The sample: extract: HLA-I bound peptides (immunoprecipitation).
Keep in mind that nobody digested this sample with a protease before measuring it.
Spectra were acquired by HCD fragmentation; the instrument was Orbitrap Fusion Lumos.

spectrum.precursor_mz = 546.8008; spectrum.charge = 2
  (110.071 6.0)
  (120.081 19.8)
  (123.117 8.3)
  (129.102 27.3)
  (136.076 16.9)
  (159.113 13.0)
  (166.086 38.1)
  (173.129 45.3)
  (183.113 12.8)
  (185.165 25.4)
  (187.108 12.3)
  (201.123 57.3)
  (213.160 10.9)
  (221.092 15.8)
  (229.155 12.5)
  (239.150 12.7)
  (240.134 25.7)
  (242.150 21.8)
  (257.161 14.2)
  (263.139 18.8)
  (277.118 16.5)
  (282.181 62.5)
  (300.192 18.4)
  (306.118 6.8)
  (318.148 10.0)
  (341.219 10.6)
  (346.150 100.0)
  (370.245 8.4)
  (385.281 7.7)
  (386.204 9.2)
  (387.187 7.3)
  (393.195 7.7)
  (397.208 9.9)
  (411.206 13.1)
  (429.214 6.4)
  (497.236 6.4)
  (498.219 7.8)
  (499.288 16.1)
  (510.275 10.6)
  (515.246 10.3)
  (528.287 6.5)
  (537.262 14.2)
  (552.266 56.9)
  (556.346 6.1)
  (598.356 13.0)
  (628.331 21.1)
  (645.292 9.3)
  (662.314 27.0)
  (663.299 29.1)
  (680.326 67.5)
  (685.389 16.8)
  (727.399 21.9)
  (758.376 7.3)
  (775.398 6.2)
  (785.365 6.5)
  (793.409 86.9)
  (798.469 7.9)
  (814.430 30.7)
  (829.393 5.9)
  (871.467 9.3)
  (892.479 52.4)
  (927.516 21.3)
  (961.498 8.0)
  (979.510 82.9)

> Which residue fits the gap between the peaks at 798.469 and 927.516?
The difference is 129.047, which corresponds to glutamate (E), residue mass 129.043.

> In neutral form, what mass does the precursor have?
In daltons, 1091.587, from (m/z − 1.00728) × 2.

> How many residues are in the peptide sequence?
Peptide length = 9 residues.

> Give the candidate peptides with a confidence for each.
1. ISVIQKEEF (confidence 0.99)

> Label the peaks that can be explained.
immonium F at 120.081, int(SV-CO) at 159.113, y1+ at 166.086, a2+ at 173.129, b2-H2O+ at 183.113, int(VI-CO) at 185.165, int(SV) at 187.108, b2+ at 201.123, int(VI) at 213.160, int(IQ) at 242.150, int(QK) at 257.161, y2-H2O+ at 277.118, b3-H2O+ at 282.181, b3+ at 300.192, int(VIQ) at 341.219, int(IQK) at 370.245, int(QKE) at 386.204, int(KEE) at 387.187, y6++ at 397.208, int(IQKE) at 499.288, int(QKEE) at 515.246, y4+ at 552.266, y5-H2O+ at 662.314, y5-NH3+ at 663.299, y5+ at 680.326, y6-H2O+ at 775.398, y6+ at 793.409, b7+ at 798.469, y7+ at 892.479, b8+ at 927.516, y8-H2O+ at 961.498, y8+ at 979.510

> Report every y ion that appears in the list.
y1, y4, y5, y6, y7 and y8.

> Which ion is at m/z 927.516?
Ion: b8+. m/z: 927.516. Corresponds to the first 8 residues (ISVIQKEE), charge 1+.

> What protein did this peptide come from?
Dedicator of cytokinesis protein 8 (DOCK8, Q8NF50), residues 1932 to 1940.